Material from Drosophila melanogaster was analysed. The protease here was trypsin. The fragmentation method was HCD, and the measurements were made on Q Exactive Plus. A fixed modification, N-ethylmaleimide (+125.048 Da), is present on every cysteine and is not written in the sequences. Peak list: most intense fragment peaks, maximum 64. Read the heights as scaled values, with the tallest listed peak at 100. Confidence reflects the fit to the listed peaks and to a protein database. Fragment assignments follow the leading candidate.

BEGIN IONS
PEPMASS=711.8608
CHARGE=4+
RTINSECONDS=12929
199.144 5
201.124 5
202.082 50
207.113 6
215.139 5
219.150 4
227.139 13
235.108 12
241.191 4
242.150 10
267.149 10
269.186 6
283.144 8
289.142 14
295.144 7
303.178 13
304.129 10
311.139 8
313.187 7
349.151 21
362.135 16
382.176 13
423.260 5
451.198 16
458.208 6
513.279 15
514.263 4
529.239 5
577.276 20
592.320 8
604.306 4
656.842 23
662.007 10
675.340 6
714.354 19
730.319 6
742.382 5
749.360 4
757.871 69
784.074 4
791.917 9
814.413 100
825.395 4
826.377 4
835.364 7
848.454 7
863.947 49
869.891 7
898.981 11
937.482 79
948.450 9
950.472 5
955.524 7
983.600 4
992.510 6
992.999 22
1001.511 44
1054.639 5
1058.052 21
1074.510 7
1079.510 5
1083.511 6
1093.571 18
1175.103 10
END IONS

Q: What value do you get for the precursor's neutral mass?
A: M = (m/z − 1.00728) × 4 = 2843.414 Da.

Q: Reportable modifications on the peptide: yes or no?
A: The answer is no.

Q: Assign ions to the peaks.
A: 201.124 [LS internal]; 202.082 [b2]; 207.113 [YA-CO internal]; 235.108 [YA internal]; 242.150 [IQ internal]; 267.149 [FF-CO internal]; 283.144 [FY-CO internal]; 295.144 [FF internal]; 303.178 [y2]; 311.139 [FY internal]; 313.187 [AIQ internal]; 349.151 [b3]; 382.176 [FYA internal]; 458.208 [FFY internal]; 592.320 [y9++]; 656.842 [y10++]; 714.354 [y11++]; 730.319 [b6]; 749.360 [y12-NH3++]; 757.871 [y12++]; 814.413 [y13++]; 825.395 [b7-H2O]; 826.377 [b7-NH3]; 863.947 [y14++]; 937.482 [y15++]; 992.510 [y16-H2O++]; 992.999 [y16-NH3++]; 1001.511 [y16++]; 1058.052 [y17++]; 1093.571 [y18++]; 1175.103 [y19++]

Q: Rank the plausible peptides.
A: SNFFYAIQFVLSDEFTHLRPEQR (99%)